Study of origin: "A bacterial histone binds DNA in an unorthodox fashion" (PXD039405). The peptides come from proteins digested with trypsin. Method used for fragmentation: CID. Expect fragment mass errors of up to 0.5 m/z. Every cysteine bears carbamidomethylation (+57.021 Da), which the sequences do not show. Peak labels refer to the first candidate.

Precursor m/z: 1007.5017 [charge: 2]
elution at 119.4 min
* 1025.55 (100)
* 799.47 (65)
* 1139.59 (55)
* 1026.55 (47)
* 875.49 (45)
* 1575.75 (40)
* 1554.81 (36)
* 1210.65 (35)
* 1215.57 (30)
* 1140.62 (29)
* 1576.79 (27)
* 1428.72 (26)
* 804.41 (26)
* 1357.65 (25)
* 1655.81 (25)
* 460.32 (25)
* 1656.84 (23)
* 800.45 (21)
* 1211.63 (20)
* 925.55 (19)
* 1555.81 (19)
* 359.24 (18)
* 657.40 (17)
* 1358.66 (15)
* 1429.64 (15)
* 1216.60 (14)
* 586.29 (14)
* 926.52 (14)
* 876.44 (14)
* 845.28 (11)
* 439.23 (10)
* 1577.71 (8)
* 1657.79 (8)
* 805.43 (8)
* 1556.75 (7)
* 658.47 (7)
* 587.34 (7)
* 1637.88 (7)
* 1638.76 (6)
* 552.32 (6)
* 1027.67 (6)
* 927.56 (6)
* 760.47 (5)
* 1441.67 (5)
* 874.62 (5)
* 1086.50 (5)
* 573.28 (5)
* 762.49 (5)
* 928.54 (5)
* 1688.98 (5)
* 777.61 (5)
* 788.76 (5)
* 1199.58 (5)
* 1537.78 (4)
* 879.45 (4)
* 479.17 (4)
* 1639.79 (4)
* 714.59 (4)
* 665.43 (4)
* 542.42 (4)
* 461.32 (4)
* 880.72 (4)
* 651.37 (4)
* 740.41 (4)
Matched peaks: 359.24: y3 | 460.32: y4 | 573.28: y5 | 799.47: y7 | 928.54: y8 | 1025.55: y9 | 1139.59: y10 | 1210.65: y11 | 1357.65: y12 | 1428.72: y13 | 1575.75: y14 | 1688.98: y15 | 845.28: y15++ | 439.23: b4 | 586.29: b5 | 657.40: b6 | 804.41: b7 | 875.49: b8 | 1086.50: b10 | 1215.57: b11 | 1441.67: b13 | 1554.81: b14 | 1655.81: b15 | 1537.78: b14-NH3 | 1637.88: b15-H2O | 461.32: y4 isotope | 587.34: b5 isotope | 658.47: b6 isotope | 800.45: y7 isotope | 805.43: b7 isotope | 876.44: b8 isotope | 1026.55: y9 isotope | 1140.62: y10 isotope | 1211.63: y11 isotope | 1216.60: b11 isotope | 1358.66: y12 isotope | 1429.64: y13 isotope | 1555.81: b14 isotope | 1576.79: y14 isotope | 1656.84: b15 isotope
Suggested sequence: DPIIFAM[Oxidation]ANPEPEITPDK, probability 0.99
PTMs: oxidation on M7; Theoretical neutral mass: 2012.9765 Da; Precursor mass error: +6.1 ppm; Matched intensity: 86%; Bond coverage: 12 of 17; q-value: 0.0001; Observed mass: 2012.989 Da; Order taken from the database: D1-I3, P12-E13, P16-K18